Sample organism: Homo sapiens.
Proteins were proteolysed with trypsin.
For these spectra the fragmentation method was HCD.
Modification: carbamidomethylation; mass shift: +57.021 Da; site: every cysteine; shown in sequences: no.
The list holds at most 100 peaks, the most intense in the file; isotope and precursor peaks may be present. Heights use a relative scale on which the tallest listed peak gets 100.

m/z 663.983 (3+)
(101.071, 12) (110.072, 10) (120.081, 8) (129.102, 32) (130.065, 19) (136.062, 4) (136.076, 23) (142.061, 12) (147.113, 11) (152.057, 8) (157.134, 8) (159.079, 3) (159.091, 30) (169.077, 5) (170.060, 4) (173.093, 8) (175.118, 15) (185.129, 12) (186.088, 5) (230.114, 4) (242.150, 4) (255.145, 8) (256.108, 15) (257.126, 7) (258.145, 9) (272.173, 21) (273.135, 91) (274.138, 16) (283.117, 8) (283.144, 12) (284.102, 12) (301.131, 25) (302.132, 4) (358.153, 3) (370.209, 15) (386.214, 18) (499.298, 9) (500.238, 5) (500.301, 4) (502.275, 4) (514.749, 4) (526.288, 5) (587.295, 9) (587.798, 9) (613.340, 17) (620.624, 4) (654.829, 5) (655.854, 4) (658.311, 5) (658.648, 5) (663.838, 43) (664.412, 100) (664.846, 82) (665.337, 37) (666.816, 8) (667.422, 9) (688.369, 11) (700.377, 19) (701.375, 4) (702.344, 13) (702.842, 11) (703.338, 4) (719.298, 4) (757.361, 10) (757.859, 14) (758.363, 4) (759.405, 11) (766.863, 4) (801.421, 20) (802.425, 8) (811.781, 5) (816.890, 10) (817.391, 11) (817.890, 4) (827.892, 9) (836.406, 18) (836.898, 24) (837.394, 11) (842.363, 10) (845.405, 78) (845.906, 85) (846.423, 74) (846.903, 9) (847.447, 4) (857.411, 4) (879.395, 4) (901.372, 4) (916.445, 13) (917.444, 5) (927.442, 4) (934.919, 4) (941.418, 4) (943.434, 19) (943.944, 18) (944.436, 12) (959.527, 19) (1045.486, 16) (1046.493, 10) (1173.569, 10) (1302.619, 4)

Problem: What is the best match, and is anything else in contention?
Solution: NWGTQTEKEDTSNINPR
Estimated confidence: 99%

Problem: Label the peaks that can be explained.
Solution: immonium Q at 101.071 | immonium W at 159.091 | y1 at 175.118 | internal-TQ at 230.114 | y2-NH3 at 255.145 | internal-EK at 258.145 | y2 at 272.173 | a2 at 273.135 | a2 13C at 274.138 | b2-H2O at 283.117 | b2-NH3 at 284.102 | b2 at 301.131 | b2 13C at 302.132 | b3 at 358.153 | y3 at 386.214 | y4 at 499.298 | y4 13C at 500.301 | y10^2 at 587.295 | y10^2 13C at 587.798 | y5 at 613.340 | precursor-NH3^3 at 658.311 | precursor-NH3^3 13C at 658.648 | y6 at 700.377 | y6 13C at 701.375 | y12^2 at 702.344 | y12^2 13C at 702.842 | y12^2 13C2 at 703.338 | y13-H2O^2 at 757.361 | y13-NH3^2 at 757.859 | y13-NH3^2 13C at 758.363 | y7 at 801.421 | y7 13C at 802.425 | y14^2 at 816.890 | y14^2 13C at 817.391 | y14^2 13C2 at 817.890 | y15-H2O^2 at 836.406 | y15-NH3^2 at 836.898 | y15-NH3^2 13C at 837.394 | y15^2 at 845.405 | y15^2 13C at 845.906 | y8 at 916.445 | y8 13C at 917.444 | b8-H2O at 927.442 | y9 at 1045.486 | y9 13C at 1046.493 | y10 at 1173.569 | y11 at 1302.619

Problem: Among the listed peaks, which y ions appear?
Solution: y1, y2, y3, y4, y5, y6, y7, y8, y9, y10, y11, y12, y14 and y15.